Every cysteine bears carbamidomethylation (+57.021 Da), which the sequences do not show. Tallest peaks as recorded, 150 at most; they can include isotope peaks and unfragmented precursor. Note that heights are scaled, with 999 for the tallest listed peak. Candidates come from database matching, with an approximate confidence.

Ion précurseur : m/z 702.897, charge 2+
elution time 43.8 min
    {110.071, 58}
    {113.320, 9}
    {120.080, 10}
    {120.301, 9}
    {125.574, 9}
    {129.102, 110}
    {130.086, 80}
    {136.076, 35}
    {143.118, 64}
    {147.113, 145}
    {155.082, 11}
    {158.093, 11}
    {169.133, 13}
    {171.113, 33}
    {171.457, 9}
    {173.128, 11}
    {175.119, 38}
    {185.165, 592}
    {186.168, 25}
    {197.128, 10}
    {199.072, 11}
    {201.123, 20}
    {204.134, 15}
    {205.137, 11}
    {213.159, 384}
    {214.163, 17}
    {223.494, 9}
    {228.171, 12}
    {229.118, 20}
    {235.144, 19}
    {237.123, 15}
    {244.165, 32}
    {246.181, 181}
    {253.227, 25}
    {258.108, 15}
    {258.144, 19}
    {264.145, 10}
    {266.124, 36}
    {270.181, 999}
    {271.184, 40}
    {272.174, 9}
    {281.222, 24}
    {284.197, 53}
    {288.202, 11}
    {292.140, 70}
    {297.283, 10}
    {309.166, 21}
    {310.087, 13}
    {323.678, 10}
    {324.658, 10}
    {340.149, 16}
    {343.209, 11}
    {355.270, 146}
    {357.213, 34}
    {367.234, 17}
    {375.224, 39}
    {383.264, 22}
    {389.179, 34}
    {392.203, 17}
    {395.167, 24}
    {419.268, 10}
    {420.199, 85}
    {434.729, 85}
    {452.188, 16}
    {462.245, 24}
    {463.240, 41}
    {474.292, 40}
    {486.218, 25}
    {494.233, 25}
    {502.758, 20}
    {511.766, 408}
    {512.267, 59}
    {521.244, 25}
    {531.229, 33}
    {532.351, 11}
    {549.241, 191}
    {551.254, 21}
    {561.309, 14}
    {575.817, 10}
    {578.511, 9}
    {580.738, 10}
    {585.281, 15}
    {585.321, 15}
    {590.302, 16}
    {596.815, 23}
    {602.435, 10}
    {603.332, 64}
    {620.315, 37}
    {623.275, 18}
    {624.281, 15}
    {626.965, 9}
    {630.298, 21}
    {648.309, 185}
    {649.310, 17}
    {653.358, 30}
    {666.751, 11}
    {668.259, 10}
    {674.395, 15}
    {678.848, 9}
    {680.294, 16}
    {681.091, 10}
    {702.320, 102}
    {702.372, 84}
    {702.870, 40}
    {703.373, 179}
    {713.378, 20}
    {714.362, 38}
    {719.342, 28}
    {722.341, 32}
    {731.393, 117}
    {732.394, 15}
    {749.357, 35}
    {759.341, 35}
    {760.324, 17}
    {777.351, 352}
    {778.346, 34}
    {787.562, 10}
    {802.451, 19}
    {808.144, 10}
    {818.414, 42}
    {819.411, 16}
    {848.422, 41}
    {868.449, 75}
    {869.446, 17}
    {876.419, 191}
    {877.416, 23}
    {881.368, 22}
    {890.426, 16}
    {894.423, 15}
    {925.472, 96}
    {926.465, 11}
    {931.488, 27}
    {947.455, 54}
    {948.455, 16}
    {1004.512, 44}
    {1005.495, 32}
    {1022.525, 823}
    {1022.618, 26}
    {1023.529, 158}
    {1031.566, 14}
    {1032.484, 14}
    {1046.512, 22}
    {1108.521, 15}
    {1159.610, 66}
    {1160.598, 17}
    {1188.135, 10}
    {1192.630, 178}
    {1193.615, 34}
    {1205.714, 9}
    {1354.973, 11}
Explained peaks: 147.113 y1+ | 246.181 y2+ | 375.224 y3+ | 474.292 y4+ | 603.332 y5+ | 731.393 y6+ | 868.449 y7+ | 434.729 y7++ | 925.472 y8+ | 463.240 y8++ | 1022.525 y9+ | 511.766 y9++ | 1192.630 y11+ | 596.815 y11++ | 653.358 y12++ | 213.159 b2+ | 270.181 b3+ | 383.264 b4+ | 674.395 b7+ | 802.451 b8+ | 1159.610 b11+ | 129.102 y1-H2O+ | 130.086 y1-NH3+ | 228.171 y2-H2O+ | 357.213 y3-H2O+ | 585.321 y5-H2O+ | 713.378 y6-H2O+ | 714.362 y6-NH3+ | 1004.512 y9-H2O+ | 1005.495 y9-NH3+ | 502.758 y9-H2O++ | 185.165 a2+ | 355.270 a4+ | 143.118 IG-CO internal | 155.082 PG internal | 171.113 IG internal | 201.123 EV-CO internal | 229.118 EV internal | 258.108 QE internal | 266.124 HQ internal | 284.197 IGL internal | 292.140 PGH internal | 395.167 HQE internal | 420.199 PGHQ internal | 452.188 GHQE internal | 486.218 QEVE internal | 494.233 HQEV internal | 549.241 PGHQE internal | 648.309 PGHQEV internal | 110.071 imm H | 186.168 a2+ isotope | 214.163 b2+ isotope | 271.184 b3+ isotope | 512.267 y9++ isotope | 649.310 PGHQEV internal isotope | 732.394 y6+ isotope | 869.446 y7+ isotope | 1023.529 y9+ isotope
Best hit: VIGLPGHQEVEVK (99%)
Intensity explained: 71% | Source protein: RING finger protein 17 (RNF17, Q9BXT8) | Precursor neutral mass: 1403.779 Da

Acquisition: The specimen is from Homo sapiens. Recorded for this sample: clinical group: histologically normal; time: adult; material: testis; extract: basic reversed-phase peptide fractionation; method: basic reversed-phase fractionation, LTQ Orbitrap Elite; fraction: 13. Proteins were subjected to digestion with trypsin. Fragmented using HCD.